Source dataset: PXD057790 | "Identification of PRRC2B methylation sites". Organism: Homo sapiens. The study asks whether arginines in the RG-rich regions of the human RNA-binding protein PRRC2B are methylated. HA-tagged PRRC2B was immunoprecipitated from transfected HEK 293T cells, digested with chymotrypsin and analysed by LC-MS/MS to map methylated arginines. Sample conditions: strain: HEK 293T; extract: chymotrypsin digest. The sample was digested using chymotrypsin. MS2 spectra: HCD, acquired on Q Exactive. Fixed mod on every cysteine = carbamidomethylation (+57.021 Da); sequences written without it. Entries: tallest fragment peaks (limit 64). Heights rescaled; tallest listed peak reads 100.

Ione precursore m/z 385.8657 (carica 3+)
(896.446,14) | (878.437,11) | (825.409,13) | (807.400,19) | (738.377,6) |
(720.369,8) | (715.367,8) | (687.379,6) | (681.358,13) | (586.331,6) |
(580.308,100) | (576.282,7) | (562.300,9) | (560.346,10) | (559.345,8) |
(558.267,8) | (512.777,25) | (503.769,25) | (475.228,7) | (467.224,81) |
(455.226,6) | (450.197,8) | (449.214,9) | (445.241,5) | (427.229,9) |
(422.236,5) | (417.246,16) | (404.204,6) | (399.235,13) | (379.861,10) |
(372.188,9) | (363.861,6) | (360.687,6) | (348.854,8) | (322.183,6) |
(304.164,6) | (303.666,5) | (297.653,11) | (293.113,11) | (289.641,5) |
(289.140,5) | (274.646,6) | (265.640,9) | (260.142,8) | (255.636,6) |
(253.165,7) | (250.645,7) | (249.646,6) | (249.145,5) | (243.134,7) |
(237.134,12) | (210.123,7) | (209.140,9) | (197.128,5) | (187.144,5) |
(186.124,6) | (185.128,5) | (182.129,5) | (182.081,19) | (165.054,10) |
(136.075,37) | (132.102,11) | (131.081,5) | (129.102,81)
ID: MKASGTLREY, 0.99
Modified residues: none
Chemical formula: C49H82N14O16S
Monoisotopic mass: 1154.5754 Da
Intensity explained: 57%
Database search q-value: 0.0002
Fragment matches:
136.075  immonium Y
182.081  y1
260.142  b2
293.113  y2-H2O
360.687  y6-H2O^2
379.861  precursor-H2O^3
399.235  int LRE
404.204  y7-H2O^2
449.214  y3-H2O
450.197  y3-NH3
467.224  y3
475.228  b5
503.769  y9-H2O^2
512.777  y9^2
558.267  b6-H2O
562.300  y4-H2O
576.282  b6
580.308  y4
681.358  y5
720.369  y6-H2O
738.377  y6
807.400  y7-H2O
825.409  y7
878.437  y8-H2O
896.446  y8